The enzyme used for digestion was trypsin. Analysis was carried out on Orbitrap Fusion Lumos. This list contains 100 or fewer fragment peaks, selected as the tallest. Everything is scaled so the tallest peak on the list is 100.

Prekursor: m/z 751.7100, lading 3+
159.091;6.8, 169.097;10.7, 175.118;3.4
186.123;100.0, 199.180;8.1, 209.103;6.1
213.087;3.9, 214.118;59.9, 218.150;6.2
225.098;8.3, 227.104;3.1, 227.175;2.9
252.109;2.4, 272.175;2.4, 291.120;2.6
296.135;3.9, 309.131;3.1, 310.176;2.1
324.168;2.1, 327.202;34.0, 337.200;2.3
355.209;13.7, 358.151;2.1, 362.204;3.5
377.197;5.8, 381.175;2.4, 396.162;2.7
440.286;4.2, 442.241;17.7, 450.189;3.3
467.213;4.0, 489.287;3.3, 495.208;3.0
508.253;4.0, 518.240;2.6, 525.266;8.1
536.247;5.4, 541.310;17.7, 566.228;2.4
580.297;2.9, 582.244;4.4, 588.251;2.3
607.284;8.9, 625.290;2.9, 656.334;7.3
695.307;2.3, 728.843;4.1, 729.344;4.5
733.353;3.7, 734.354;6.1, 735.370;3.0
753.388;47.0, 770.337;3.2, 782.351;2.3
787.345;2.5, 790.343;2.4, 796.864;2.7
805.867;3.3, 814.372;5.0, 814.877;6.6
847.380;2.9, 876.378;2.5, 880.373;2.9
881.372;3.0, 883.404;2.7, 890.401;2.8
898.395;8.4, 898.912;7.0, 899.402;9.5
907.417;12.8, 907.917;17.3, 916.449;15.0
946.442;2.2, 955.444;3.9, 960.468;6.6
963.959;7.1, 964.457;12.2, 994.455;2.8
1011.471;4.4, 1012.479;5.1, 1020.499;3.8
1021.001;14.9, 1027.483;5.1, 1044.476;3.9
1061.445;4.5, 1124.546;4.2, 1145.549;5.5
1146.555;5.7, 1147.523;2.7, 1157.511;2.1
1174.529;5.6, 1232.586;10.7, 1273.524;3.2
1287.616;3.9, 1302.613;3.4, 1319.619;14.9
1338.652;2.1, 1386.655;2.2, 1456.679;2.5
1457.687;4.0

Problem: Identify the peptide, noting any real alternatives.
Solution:
  NVIIWGNHSSTQYPDVSHAK [0.99]

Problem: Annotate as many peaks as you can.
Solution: 159.091 -> imm W; 186.123 -> a_2; 199.180 -> int. II-CO; 209.103 -> int. HA; 213.087 -> int. PD; 214.118 -> b_2; 218.150 -> y_2; 225.098 -> int. HS; 227.175 -> int. II; 252.109 -> int. NH; 296.135 -> int. SHA; 309.131 -> int. GNH; 310.176 -> b_3-NH3; 324.168 -> int. VSH; 327.202 -> b_3; 337.200 -> y_3-H2O; 355.209 -> y_3; 358.151 -> int. WGN; 377.197 -> y_7++; 396.162 -> int. GNHS; 440.286 -> b_4; 442.241 -> y_4; 495.208 -> int. WGNH; 536.247 -> int. PDVSH; 541.310 -> y_5; 607.284 -> int. PDVSHA; 656.334 -> y_6; 728.843 -> y_13++; 729.344 -> y_13++ isotope; 735.370 -> y_7-H2O; 753.388 -> y_7; 805.867 -> y_15-NH3++; 814.372 -> y_15++; 814.877 -> y_15++ isotope; 907.417 -> y_16++; 907.917 -> y_16++ isotope; 916.449 -> y_8; 955.444 -> y_17-NH3++; 963.959 -> y_17++; 964.457 -> y_17++ isotope; 1020.499 -> y_18++; 1027.483 -> y_9-NH3; 1145.549 -> y_10; 1146.555 -> y_10 isotope; 1232.586 -> y_11; 1319.619 -> y_12; 1456.679 -> y_13; 1457.687 -> y_13 isotope